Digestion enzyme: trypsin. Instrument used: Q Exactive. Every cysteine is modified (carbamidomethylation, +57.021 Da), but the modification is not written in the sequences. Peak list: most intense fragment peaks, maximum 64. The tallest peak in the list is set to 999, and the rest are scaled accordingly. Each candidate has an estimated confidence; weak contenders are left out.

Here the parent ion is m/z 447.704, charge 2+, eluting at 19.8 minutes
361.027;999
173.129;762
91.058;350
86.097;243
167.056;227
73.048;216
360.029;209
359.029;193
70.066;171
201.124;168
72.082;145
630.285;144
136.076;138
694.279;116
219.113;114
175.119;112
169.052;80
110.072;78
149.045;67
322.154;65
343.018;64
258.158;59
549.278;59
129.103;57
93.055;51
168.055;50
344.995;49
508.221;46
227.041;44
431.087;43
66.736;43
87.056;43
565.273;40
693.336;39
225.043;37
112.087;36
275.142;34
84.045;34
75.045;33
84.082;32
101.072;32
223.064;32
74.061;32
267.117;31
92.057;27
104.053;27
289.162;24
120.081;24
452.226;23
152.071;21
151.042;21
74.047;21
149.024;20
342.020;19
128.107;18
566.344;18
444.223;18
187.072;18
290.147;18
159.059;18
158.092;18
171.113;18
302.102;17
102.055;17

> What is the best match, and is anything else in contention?
SLGEADM[Oxidation]R (prob. 99%)

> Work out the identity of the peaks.
* 84.045 = immonium E-H2O
* 86.097 = immonium L/I
* 102.055 = immonium E
* 104.053 = immonium M
* 112.087 = immonium R-NH3
* 158.092 = y1-NH3
* 173.129 = a2
* 175.119 = y1
* 201.124 = b2
* 258.158 = y2-CH4SO
* 322.154 = y2
* 444.223 = y4-CH4SO
* 508.221 = y4
* 630.285 = y6-CH4SO
* 694.279 = y6

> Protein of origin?
Polyribonucleotide nucleotidyltransferase (pnp, A1B5P9), residues 253 to 260.

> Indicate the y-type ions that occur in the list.
y1, y2, y4 and y6.

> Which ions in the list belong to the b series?
b2.

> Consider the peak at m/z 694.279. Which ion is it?
Identity of m/z 694.279: y6 - the last 6 residues (GEADMR), charge 1+.